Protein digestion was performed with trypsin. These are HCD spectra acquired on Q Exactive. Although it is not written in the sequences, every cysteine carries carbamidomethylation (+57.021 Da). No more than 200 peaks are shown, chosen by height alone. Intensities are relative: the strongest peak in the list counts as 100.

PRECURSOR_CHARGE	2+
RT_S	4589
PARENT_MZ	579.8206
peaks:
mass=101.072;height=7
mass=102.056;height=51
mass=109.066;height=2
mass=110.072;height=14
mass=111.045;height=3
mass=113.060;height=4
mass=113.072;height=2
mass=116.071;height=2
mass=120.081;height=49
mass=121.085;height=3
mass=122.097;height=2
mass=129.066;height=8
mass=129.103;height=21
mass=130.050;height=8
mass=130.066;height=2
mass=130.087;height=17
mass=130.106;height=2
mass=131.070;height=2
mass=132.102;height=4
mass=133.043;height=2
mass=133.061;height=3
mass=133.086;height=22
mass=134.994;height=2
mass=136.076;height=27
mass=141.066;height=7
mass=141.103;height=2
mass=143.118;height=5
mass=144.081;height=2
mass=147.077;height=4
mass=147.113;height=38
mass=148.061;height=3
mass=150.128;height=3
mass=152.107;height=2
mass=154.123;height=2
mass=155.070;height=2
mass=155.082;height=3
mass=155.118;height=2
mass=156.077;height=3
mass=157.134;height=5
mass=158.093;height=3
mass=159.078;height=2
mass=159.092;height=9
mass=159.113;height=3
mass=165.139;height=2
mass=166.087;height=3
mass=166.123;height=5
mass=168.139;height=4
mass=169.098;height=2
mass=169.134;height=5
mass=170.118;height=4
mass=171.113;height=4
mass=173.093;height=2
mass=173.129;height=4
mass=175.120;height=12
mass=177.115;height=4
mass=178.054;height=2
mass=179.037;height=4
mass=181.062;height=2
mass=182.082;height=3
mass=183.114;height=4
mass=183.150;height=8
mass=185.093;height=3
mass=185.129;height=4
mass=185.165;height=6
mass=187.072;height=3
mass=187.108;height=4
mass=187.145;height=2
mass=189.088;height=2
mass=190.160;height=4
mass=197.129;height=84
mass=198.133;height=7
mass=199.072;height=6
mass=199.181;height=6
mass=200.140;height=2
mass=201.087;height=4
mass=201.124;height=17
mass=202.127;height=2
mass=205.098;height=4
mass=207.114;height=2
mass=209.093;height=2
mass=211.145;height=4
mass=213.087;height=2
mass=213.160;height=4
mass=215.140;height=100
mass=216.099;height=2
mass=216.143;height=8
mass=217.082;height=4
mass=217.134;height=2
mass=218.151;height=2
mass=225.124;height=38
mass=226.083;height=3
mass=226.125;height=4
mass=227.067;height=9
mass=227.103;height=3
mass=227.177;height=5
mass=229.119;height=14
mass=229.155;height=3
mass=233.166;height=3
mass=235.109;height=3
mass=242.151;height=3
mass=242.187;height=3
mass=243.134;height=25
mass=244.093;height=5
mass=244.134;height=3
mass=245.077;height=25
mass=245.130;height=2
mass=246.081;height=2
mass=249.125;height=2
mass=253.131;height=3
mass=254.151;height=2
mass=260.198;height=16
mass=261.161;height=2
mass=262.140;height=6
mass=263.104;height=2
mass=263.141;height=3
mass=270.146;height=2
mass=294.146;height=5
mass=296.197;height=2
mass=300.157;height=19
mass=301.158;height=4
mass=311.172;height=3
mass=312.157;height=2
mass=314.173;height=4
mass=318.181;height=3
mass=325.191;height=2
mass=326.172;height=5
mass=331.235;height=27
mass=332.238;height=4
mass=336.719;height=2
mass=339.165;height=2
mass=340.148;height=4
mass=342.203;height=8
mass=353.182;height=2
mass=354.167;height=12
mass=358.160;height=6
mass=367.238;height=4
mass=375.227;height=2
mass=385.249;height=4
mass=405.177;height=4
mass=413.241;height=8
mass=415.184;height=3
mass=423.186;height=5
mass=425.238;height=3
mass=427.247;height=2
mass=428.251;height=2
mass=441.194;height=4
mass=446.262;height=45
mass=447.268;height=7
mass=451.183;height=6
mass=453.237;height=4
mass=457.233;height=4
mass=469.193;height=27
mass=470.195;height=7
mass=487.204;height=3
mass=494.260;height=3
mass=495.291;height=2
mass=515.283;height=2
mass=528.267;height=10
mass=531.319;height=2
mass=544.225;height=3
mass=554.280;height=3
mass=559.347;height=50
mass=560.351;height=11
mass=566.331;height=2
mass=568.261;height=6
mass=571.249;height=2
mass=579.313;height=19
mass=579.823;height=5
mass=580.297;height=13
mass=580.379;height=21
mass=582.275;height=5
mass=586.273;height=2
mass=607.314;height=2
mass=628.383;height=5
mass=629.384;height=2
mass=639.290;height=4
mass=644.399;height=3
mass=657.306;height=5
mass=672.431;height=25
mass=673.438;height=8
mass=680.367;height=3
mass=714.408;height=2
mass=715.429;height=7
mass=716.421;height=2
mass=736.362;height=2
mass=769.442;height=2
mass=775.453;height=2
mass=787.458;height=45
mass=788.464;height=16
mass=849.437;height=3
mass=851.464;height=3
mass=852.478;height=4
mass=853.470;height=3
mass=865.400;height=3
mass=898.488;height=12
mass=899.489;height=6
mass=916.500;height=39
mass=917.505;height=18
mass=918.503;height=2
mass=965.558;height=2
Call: ELEDLLDALK [secure, 99%]
Modifications: none | Molecular formula: C51H87N11O19 | Theoretical neutral mass: 1157.6180 Da | Error: +7.5 ppm | Bonds covered: 8 of 9 | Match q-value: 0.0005
Ion assignments:
y1: 147.113
y2: 260.198
y3: 331.235
y4: 446.262
y5: 559.347
y6: 672.431
y6(2+): 336.719
y7: 787.458
y8: 916.500
b2: 243.134
b4: 487.204
y1-H2O: 129.103
y1-NH3: 130.087
y2-H2O: 242.187
y4-H2O: 428.251
y7-H2O: 769.442
y8-H2O: 898.488
b2-H2O: 225.124
b3-H2O: 354.167
b4-H2O: 469.193
b5-H2O: 582.275
a1: 102.056
a2: 215.140
int(AL-CO): 157.134
int(DA-CO): 159.078
int(AL): 185.129
int(DA): 187.072
int(LL-CO): 199.181
int(DL-CO): 201.124
int(ED-CO): 217.082
int(ED-H2O): 227.067
int(LL): 227.177
int(DL): 229.119
int(ED): 245.077
int(LDA): 300.157
int(DLL): 342.203
int(LED): 358.160
int(LLDA): 413.241
int(DLLD): 457.233
int(DL-CO) 13C: 202.127
a2 13C: 216.143
b2-H2O 13C: 226.125
int(ED) 13C: 246.081
int(LDA) 13C: 301.158
y3 13C: 332.238
y4 13C: 447.268
b4-H2O 13C: 470.195
y5 13C: 560.351
y6 13C: 673.438
y7 13C: 788.464
y8-H2O 13C: 899.489
y8 13C: 917.505
y8 13C2: 918.503